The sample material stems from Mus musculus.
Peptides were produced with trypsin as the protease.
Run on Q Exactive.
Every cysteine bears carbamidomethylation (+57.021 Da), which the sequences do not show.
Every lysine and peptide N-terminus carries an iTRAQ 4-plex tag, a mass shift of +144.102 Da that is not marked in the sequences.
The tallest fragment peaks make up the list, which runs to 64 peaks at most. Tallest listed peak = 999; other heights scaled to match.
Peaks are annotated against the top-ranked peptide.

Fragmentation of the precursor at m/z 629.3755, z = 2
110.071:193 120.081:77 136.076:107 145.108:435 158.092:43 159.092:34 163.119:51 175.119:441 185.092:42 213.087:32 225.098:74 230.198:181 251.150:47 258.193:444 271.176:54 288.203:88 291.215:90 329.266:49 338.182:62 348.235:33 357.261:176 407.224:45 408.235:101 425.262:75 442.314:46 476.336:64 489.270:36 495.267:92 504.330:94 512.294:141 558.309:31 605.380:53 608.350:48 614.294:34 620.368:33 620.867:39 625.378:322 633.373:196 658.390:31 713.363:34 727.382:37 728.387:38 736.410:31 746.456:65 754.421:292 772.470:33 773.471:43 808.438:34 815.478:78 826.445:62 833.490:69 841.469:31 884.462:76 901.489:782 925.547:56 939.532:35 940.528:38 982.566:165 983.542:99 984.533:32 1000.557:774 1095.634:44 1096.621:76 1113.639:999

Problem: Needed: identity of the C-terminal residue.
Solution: It is arginine (R).

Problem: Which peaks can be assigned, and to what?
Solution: 175.119 (y1+ +R) | 288.203 (y2+ +L) | 425.262 (y3+ +H) | 512.294 (y4+ +S) | 625.378 (y5+ +I) | 754.421 (y6+ +E) | 901.489 (y7+ +F) | 1000.557 (y8+ +V) | 258.193 (b1+ +L) | 357.261 (b2+ +V) | 504.330 (b3+ +F) | 633.373 (b4+ +E) | 746.456 (b5+ +I) | 833.490 (b6+ +S) | 158.092 (y1-NH3+) | 271.176 (y2-NH3+) | 408.235 (y3-NH3+) | 495.267 (y4-NH3+) | 608.350 (y5-NH3+) | 736.410 (y6-H2O+) | 884.462 (y7-NH3+) | 815.478 (b6-H2O+) | 230.198 (a1+) | 329.266 (a2+) | 476.336 (a3+) | 605.380 (a4+) | 620.368 (prec-H2O++) | 620.867 (prec-NH3++) | 225.098 (SH internal) | 251.150 (HL internal) | 338.182 (ISH internal) | 489.270 (VFEI internal) | 110.071 (immonium H) | 120.081 (immonium F) | 145.108 (intact tag)

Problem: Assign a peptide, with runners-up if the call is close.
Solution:
1. LVFEISHLR, probability 99%

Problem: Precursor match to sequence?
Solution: The calculated m/z equals 629.3754; accordingly, the error equals +0.1 ppm.